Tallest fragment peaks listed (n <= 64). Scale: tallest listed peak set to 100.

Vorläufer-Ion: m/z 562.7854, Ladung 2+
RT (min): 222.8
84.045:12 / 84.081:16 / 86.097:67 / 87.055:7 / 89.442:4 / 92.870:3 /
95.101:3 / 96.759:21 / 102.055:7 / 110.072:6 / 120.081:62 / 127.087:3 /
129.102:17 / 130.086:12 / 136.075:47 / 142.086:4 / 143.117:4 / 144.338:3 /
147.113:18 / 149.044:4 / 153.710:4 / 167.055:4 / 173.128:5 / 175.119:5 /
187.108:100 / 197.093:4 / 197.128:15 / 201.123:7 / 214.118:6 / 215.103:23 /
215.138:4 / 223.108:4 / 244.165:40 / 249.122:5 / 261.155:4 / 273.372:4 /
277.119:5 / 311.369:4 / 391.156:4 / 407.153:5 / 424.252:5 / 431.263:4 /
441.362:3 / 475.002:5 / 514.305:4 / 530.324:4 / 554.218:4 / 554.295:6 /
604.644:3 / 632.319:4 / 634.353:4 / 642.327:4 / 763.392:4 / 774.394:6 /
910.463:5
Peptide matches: {"DVFENYIPK": "confident, 99%"}
Intensity explained: 73%
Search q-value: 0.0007
Precursor neutral mass: 1123.556 Da
Stretches of unproven order: D1-V2, N5-I7
Fragment annotation: immonium E-H2O = 84.045 | immonium K-NH3 = 84.081 | immonium L/I = 86.097 | immonium N = 87.055 | immonium E = 102.055 | immonium F = 120.081 | y1-H2O = 129.102 | y1-NH3 = 130.086 | immonium Y = 136.075 | y1 = 147.113 | a2 = 187.108 | b2-H2O = 197.093 | b2 = 215.103 | y2 = 244.165 | int. FE-CO = 249.122 | int. FE = 277.119 | int. ENY = 407.153 | y5 = 634.353 | y6 = 763.392 | y7 = 910.463

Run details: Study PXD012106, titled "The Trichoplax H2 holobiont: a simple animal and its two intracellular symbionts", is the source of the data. The sample material stems from Trichoplax sp. H2. Experimental condition: material: whole animals. Peptides were produced with trypsin as the protease. How were the spectra acquired? On Q Exactive, using HCD.